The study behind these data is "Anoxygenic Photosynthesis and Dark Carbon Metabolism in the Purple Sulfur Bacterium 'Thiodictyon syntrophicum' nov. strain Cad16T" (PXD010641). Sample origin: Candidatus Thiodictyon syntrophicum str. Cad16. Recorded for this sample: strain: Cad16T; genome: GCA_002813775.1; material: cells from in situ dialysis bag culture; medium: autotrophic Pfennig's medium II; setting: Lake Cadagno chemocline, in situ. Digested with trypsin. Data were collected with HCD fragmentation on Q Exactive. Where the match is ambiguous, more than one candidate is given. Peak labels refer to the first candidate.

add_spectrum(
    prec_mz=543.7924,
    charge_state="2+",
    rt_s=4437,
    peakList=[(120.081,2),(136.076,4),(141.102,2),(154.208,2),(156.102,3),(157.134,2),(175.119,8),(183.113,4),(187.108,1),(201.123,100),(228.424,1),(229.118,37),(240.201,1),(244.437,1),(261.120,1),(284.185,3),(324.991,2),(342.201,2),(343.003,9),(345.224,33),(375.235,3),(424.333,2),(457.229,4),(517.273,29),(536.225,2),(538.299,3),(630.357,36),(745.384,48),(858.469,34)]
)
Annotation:
mz,ion
175.12,y1
345.22,y3
517.27,y5
630.36,y6
745.38,y7
858.47,y8
229.12,b2
342.20,b3
457.23,b4
201.12,a2
Rank 1: DIIDLGDGIR
Conf.: 99%
PTMs: none
Theoretical neutral mass: 1085.5717 Da
Precursor error: -1.3 ppm
Share of listed intensity explained: 87%
Precursor neutral mass: 1085.570 Da